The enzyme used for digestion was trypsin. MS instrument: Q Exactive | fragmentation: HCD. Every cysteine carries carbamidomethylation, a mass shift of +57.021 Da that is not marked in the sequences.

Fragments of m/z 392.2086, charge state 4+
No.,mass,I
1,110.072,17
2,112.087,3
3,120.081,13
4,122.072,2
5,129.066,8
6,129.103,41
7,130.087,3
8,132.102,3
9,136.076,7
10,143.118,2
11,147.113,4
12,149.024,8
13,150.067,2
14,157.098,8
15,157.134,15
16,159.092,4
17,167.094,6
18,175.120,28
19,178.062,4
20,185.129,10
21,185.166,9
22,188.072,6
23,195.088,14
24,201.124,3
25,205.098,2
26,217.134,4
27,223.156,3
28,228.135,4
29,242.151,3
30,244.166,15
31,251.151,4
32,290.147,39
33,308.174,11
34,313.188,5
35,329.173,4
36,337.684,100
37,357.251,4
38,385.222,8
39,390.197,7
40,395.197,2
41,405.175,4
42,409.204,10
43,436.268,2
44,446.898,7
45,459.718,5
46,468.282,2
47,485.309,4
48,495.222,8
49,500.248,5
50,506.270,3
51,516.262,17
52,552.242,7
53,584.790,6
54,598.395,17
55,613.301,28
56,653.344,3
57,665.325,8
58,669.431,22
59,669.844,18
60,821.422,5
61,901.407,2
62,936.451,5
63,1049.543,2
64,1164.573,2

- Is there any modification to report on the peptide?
  No, nothing to report.

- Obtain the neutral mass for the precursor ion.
  Neutral mass = 4 × (m/z − 1.00728) = 1564.805 Da.

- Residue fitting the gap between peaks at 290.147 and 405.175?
  Gap 115.028: aspartate (D), residue mass 115.027.

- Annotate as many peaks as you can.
  175.120 [y_1] | 290.147 [y_2] | 405.175 [y_3] | 337.684 [y_5++] | 395.197 [y_6++] | 459.718 [y_7++] | 516.262 [y_8++] | 584.790 [y_9++] | 390.197 [y_9+++] | 613.301 [y_10++] | 409.204 [y_10+++] | 669.844 [y_11++] | 446.898 [y_11+++] | 129.066 [b_2] | 228.135 [b_3] | 329.173 [y_5-NH3++] | 901.407 [y_7-NH3] | 129.103 [int. GV-CO] | 157.098 [int. GV] | 167.094 [int. GH-CO] | 195.088 [int. GH] | 223.156 [int. HL-CO] | 251.151 [int. HL] | 308.174 [int. LGH] | 385.222 [int. DLR] | 495.222 [int. HLED] | 500.248 [int. DLRD] | 110.072 [imm H] | 112.087 [imm R-NH3]

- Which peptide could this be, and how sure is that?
  AGVLGHLEDLRDDR
Reliability: secure